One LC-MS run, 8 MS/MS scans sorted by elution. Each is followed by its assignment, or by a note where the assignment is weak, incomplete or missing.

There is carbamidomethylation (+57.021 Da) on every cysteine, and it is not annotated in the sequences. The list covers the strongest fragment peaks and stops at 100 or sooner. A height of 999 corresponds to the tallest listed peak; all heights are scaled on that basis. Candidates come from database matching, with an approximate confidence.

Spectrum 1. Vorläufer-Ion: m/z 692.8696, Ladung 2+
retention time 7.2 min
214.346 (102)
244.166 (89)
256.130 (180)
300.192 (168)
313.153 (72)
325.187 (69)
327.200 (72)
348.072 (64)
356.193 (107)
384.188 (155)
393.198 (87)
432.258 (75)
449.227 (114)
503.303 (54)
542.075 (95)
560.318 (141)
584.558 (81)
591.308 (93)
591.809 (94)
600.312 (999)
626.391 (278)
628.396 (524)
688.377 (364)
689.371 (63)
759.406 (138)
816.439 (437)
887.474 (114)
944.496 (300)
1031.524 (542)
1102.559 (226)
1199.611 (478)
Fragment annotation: 256.13 -> int PAS, 313.15 -> int PASG, 384.19 -> int PASGA, 432.26 -> y3, 503.30 -> y4, 560.32 -> y5, 591.31 -> y14-H2O++, 591.81 -> y14-H2O++ 13C, 600.31 -> y14++, 688.38 -> y7, 759.41 -> y8, 816.44 -> y9, 887.47 -> y10, 944.50 -> y11, 1031.52 -> y12, 1102.56 -> y13, 1199.61 -> y14
Top candidate: GKPASGAGAGAGAGK(+72.02)R [80%]

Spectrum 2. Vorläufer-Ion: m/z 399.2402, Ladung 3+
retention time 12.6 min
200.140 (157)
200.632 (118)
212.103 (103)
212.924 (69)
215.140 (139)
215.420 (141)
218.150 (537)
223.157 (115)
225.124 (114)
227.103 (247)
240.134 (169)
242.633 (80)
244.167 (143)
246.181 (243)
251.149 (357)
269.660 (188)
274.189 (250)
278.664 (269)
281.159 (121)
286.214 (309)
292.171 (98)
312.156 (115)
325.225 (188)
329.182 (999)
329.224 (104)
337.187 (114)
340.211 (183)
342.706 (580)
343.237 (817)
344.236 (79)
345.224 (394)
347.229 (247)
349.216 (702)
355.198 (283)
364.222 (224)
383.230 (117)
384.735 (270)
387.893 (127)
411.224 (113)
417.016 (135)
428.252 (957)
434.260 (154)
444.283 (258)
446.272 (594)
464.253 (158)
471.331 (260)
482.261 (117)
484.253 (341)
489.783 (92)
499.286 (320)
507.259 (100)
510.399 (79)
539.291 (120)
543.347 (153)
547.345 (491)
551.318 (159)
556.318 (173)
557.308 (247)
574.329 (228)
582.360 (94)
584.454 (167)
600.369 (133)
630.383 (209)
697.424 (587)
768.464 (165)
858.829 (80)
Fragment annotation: 246.18 -> y2, 292.17 -> y5-NH3++, 312.16 -> b2-NH3, 325.23 -> y3-H2O, 329.18 -> b2, 337.19 -> int PEK-H2O, 340.21 -> y6-H2O++, 343.24 -> y3, 349.22 -> y6++, 355.20 -> int PEK, 384.74 -> y7++, 411.22 -> b3-NH3, 428.25 -> b3, 471.33 -> y4, 482.26 -> b4-NH3, 489.78 -> y9-NH3++, 499.29 -> b4, 551.32 -> int PEKPV, 582.36 -> y5-H2O, 600.37 -> y5, 697.42 -> y6, 768.46 -> y7
Top candidate: K(+72.02)QVAPEKPVK [90%]
Intensity explained: 43% | Taxon: Homo sapiens | Stretches of unproven order: K1-Q2, V9-K10

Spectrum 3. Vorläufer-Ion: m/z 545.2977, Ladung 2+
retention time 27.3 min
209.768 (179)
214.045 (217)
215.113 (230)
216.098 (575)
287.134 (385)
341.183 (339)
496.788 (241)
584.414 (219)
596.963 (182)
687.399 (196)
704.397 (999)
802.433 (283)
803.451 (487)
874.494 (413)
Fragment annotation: 216.10 -> b2, 287.13 -> b3, 704.40 -> y5, 803.45 -> y6, 874.49 -> y7
Top candidate: TNAVSEIK(+72.02)R [40%]

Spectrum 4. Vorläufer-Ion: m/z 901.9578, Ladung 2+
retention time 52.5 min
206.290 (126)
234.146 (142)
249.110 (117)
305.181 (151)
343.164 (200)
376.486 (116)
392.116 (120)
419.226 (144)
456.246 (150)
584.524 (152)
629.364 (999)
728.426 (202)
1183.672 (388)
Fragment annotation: 234.15 -> y2, 305.18 -> y3, 343.16 -> b3, 392.12 -> int DM(+15.99)E, 419.23 -> y4, 456.25 -> int PSK(+72.02)A, 629.36 -> y6, 728.43 -> y7, 1183.67 -> y11
Top candidate: LNDM(+15.99)EPSK(+72.02)AVPLNASK via the M+1 peak [40%]

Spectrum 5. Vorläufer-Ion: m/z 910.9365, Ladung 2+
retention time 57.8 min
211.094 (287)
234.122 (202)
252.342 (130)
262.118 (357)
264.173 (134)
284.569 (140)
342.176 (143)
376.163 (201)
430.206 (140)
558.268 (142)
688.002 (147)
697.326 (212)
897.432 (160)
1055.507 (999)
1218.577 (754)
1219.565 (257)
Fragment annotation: 234.12 -> a2, 262.12 -> b2, 342.18 -> int NNL, 376.16 -> b3, 697.33 -> y6, 897.43 -> y7, 1055.51 -> y9, 1218.58 -> y10
Top candidate: NFNNLYGTK(+72.02)GNYTSR [40%]

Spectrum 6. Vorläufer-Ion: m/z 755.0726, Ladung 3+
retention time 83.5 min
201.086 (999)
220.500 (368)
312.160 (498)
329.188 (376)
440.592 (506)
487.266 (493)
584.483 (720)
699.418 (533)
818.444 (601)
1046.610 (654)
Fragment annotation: 201.09 -> b2, 312.16 -> y3-NH3, 329.19 -> y3, 487.27 -> y5, 699.42 -> y7, 1046.61 -> y10
Top candidate: AEVQK(+72.02)LQM(+15.99)EAPHIIVGTPGR via the M+1 peak [40%]

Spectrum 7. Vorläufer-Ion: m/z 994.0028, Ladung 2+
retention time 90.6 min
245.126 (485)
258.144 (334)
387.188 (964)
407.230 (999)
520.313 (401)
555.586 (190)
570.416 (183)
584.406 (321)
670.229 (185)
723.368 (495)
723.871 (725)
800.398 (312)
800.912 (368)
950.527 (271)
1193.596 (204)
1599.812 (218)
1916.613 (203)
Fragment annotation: 258.14 -> b2, 387.19 -> b3, 407.23 -> y3, 520.31 -> y4, 723.37 -> y13++, 723.87 -> y13++ 13C, 800.40 -> y15++, 950.53 -> y8, 1599.81 -> y15
Top candidate: K(+72.02)GEPGPPDADGPLYLPYK via the M+1 peak [40%]

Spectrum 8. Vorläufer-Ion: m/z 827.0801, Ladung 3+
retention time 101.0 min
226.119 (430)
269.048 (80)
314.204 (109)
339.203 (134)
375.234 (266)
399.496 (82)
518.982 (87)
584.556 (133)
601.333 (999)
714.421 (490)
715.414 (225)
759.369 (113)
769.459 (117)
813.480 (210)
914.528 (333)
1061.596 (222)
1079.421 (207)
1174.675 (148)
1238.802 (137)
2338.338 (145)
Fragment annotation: 226.12 -> int PQ, 314.20 -> int TVL, 339.20 -> int PQL, 375.23 -> y2, 601.33 -> y4, 714.42 -> y5, 813.48 -> y6, 914.53 -> y7, 1061.60 -> y8, 1079.42 -> b10, 1174.68 -> y9
Top candidate: IEEAM(+15.99)DGSETPQLFTVLPEK(+72.02)R via the M+1 peak [40%]

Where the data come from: Taxonomy: Homo sapiens. Conditions of this sample: strain: HepG2; material: cells; health: hepatoblastoma; genotype: wild type; extract: lysine lactylation peptide enrichment (pan anti-Kla). The protein sample was treated with trypsin for digestion. The peptide ions were fragmented by HCD; the mass spectrometer was Q Exactive HF.